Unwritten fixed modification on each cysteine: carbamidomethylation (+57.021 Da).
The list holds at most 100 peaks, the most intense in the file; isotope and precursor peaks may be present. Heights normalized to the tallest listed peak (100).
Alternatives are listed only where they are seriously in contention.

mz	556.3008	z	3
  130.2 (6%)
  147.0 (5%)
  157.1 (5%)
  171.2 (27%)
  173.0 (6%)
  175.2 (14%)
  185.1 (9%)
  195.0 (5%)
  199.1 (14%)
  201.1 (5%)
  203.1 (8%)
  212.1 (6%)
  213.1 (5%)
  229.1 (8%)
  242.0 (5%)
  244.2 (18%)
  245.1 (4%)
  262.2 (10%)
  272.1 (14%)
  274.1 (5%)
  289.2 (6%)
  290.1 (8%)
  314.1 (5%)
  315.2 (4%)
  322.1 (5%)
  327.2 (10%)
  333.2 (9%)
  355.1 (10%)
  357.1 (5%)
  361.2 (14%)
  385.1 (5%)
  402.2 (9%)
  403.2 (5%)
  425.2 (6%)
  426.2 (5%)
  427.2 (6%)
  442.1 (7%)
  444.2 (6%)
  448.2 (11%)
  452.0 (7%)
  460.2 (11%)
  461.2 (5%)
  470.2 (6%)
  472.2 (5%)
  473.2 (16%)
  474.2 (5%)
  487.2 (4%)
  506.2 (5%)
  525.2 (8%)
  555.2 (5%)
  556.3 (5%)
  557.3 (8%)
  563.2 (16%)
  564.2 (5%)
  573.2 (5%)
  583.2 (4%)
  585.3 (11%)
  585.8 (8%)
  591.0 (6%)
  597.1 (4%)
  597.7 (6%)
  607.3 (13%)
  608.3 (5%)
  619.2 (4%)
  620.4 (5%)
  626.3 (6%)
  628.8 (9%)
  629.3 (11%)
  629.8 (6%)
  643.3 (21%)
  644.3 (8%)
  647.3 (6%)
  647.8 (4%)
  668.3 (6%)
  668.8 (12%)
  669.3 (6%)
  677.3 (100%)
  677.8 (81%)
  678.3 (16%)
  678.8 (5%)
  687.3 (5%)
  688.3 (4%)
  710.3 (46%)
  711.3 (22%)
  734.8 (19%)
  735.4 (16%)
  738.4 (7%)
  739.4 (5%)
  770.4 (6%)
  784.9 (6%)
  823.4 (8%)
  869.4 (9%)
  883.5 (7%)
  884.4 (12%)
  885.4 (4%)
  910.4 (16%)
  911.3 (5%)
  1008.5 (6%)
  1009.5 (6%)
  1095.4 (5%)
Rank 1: VVDPSGIIQDTPNRR (99%)
Matched intensity: 25% | Bonds covered: 7 of 14 | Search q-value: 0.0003 | Protein: 2-C-methyl-D-erythritol 4-phosphate cytidylyltransferase (ispD, Q118M1) | Observed mass: 1665.881 Da | Order not fixed by the main ion series: G6-D10, P12-R14
What each peak is: 171.2 is a_2, 175.2 is y_1, 199.1 is b_2, 563.2 is b_11^2, 585.3 is y_10^2, 629.3 is y_11^2, 643.3 is y_5, 644.3 is y_5+i, 677.3 is y_12^2, 734.8 is y_13^2, 869.4 is y_7-NH3

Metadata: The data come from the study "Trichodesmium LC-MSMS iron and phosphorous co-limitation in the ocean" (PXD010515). Species sampled: Trichodesmium erythraeum IMS101. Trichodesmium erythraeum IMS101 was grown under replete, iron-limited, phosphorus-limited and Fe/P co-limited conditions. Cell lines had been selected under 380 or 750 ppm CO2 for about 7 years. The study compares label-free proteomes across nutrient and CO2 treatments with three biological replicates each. The sample: strain: IMS101. Proteins were subjected to digestion with trypsin. The measurements were made on Orbitrap Fusion. Fragment masses are of low resolution, good to about 0.5 m/z.